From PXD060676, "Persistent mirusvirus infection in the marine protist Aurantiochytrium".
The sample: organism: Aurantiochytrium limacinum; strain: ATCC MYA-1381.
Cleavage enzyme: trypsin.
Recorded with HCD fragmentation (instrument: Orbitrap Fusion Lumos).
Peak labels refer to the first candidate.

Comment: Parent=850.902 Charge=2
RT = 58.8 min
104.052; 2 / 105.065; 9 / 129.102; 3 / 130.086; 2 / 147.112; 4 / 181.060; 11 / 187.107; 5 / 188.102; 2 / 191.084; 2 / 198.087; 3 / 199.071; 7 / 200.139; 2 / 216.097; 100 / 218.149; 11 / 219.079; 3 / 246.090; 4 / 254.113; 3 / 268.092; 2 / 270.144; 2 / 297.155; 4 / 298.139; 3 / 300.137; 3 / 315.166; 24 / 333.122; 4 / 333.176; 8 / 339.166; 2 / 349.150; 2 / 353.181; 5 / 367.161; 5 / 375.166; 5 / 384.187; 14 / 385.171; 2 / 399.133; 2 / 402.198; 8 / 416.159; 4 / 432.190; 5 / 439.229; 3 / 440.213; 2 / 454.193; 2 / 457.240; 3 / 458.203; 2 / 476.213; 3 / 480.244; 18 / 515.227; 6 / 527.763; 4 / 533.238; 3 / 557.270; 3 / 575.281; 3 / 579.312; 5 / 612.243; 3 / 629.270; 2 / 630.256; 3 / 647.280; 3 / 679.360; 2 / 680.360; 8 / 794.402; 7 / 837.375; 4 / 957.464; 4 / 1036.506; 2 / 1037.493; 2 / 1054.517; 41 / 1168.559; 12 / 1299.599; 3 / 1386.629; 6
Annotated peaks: 147.112 y1, 218.149 y2, 333.176 y3, 480.244 y4, 579.312 y5, 680.360 y6, 794.402 y7, 957.464 y8, 1054.517 y9, 527.763 y9^2, 1168.559 y10, 1299.599 y11, 1386.629 y12, 216.097 b2, 315.166 b3, 402.198 b4, 533.238 b5, 647.280 b6, 129.102 y1-18, 130.086 y1-17, 200.139 y2-18, 1036.506 y9-18, 1037.493 y9-17, 198.087 b2-18, 199.071 b2-17, 297.155 b3-18, 298.139 b3-17, 384.187 b4-18, 385.171 b4-17, 515.227 b5-18, 629.270 b6-18, 630.256 b6-17, 188.102 a2, 187.107 int(VS), 191.084 int(SM-28), 219.079 int(SM), 246.090 int(MN), 333.122 int(SMN), 375.166 int(NPY), 432.190 int(VSMN), 476.213 int(PYNT), 575.281 int(PYNTV), 104.052 immonium M
Call: SQVSMNPYNTVFDAK [0.99]
Elemental formula: C74H113N19O25S
Monoisotopic mass: 1699.7876 Da
Bond coverage: 13 of 14
Residues whose order the peaks leave open: S1-Q2